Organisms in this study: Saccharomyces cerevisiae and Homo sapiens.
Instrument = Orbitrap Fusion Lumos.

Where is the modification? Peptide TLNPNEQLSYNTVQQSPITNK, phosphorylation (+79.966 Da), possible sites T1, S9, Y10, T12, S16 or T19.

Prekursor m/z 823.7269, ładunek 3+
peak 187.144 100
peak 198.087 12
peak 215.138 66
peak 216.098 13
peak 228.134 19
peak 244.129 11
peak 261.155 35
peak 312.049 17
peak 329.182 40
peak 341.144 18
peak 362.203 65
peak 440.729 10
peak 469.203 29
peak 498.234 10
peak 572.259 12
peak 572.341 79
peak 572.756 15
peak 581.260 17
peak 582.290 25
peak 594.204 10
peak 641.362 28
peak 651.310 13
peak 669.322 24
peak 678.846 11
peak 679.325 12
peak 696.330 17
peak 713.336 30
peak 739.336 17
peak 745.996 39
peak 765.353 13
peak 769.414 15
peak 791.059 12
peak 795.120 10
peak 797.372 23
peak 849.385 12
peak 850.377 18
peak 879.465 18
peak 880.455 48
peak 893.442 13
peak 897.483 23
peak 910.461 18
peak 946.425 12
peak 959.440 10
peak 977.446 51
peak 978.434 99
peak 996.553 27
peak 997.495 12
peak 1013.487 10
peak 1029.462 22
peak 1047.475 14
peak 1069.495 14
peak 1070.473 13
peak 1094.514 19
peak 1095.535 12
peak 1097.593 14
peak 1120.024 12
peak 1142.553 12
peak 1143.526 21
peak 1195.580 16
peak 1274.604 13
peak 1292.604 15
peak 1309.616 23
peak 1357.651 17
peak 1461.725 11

A modification at S16 accounts for y3 at 362.203 and y5 at 572.341, whereas one at T19 does not. Judged by y8 2+ at 498.234, y6 at 739.336 and y9 at 1094.514, the fit is to S16 and not to T12. Placement on S16 fits y6 at 739.336, y9 at 1094.514 and y11 at 1309.616; placement on Y10 does not. The modification resides on S16; written in full, TLNPNEQLSYNTVQQS[Phospho]PITNK.

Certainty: confident, 99%
Peak assignments:
| m/z | ion |
|---|---|
| 261.155 | y2 +NK |
| 362.203 | y3 +T |
| 572.341 | y5 +PI |
| 739.336 | y6 +S[Phospho] |
| 498.234 | y8 2+ +QQ |
| 1094.514 | y9 +V |
| 1195.580 | y10 +T |
| 1309.616 | y11 +N |
| 215.138 | b2 +TL |
| 329.182 | b3 +N |
| 669.322 | b6 +PNE |
| 797.372 | b7 +Q |
| 910.461 | b8 +L |
| 997.495 | b9 +S |
| 1274.604 | b11 +YN |
| 244.129 | y2-NH3 |
| 641.362 | y6-H3PO4 |
| 769.414 | y7-H3PO4 |
| 849.385 | y7-H2O |
| 850.377 | y7-NH3 |
| 897.483 | y8-H3PO4 |
| 977.446 | y8-H2O |
| 978.434 | y8-NH3 |
| 996.553 | y9-H3PO4 |
| 1097.593 | y10-H3PO4 |
| 1292.604 | y11-NH3 |
| 1461.725 | y13-H3PO4 |
| 651.310 | b6-H2O |
| 893.442 | b8-NH3 |
| 1142.553 | b10-H2O |
| 1143.526 | b10-NH3 |
| 1357.651 | b12-H2O |
| 187.144 | a2 |
| 791.059 | p-H3PO4 3+ |
| 198.087 | NT-H2O internal |
| 216.098 | NT internal |
| 228.134 | LN internal |
| 341.144 | PNE internal |
| 469.203 | PNEQ internal |
| 582.290 | PNEQL internal |
| 1095.535 | y9 M+1 |